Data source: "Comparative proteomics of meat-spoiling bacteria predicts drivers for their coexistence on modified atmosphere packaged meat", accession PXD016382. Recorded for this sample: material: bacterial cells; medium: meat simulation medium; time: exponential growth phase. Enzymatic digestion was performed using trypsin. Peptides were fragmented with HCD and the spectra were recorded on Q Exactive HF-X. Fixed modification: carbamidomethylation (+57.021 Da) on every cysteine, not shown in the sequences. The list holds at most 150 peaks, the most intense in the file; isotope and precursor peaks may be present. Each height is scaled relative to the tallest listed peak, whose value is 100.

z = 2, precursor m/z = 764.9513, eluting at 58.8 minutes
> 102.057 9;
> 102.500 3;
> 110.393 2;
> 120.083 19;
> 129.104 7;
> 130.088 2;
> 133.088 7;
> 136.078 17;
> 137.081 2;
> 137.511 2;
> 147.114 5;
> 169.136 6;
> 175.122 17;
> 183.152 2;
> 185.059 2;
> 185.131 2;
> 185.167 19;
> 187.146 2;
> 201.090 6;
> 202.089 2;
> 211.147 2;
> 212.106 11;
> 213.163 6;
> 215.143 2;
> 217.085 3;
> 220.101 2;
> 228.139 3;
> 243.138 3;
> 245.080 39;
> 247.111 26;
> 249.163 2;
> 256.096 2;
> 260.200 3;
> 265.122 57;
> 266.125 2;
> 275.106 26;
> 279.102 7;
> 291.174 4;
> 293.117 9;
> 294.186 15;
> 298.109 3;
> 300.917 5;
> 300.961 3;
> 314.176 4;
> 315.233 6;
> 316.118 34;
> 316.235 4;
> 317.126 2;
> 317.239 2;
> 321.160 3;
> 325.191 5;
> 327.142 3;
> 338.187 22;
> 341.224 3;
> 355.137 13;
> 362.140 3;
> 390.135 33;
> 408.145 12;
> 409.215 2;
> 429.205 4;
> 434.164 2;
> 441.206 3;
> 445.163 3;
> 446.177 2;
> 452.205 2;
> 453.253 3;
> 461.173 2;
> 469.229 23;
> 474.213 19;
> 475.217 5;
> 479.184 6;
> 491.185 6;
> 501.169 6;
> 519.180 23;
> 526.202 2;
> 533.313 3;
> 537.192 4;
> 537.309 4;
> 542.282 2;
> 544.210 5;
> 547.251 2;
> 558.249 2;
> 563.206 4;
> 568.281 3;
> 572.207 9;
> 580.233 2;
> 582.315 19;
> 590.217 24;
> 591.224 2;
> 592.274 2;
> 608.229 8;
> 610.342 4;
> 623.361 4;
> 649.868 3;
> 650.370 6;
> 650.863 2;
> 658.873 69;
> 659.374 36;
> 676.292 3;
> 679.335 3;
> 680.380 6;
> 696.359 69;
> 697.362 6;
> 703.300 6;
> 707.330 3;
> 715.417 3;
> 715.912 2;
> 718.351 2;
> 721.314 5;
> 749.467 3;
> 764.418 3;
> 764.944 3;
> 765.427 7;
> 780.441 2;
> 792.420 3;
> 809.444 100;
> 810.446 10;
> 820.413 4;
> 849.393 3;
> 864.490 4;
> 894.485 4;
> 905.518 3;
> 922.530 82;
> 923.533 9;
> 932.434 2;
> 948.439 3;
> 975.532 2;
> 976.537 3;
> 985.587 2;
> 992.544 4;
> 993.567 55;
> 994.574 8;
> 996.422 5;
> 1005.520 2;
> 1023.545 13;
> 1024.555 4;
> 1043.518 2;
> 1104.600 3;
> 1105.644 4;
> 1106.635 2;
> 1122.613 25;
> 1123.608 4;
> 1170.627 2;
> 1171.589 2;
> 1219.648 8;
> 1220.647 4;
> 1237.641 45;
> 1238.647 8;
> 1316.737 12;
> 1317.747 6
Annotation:
  147.114 y1
  294.186 y2
  409.215 y3
  537.309 y4
  749.467 y6
  864.490 y7
  992.544 y8
  1105.644 y9
  610.342 y10++
  1316.737 y11
  658.873 y11++
  715.417 y12++
  213.163 b2
  780.441 b7
  129.104 y1-H2O
  130.088 y1-NH3
  975.532 y8-NH3
  649.868 y11-H2O++
  650.370 y11-NH3++
  185.167 a2
  120.083 imm. F
  659.374 y11++ 13C
  1317.747 y11 13C
Candidate: VIPNLQDVIKDFK
Match confidence: probable
Modifications: none | Calculated monoisotopic mass: 1527.8661 Da | Explained intensity: 17% | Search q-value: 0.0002 | From protein: Lipid II isoglutaminyl synthase (glutamine-hydrolyzing) subunit MurT (murT, A0A5F0MXP9) | Location: 404-416
Apparently also in the isolation window: EYDEALLNLMYR [z=2] - y1 175.122, b2 293.117, y2 338.187, b3 408.145, y3 469.229, b4 537.192, y4 582.315, b5 608.229, y5 696.359, b6 721.314, y6 809.444, y7 922.530, b8 948.439, y8 993.567, y9 1122.613, y10 1237.641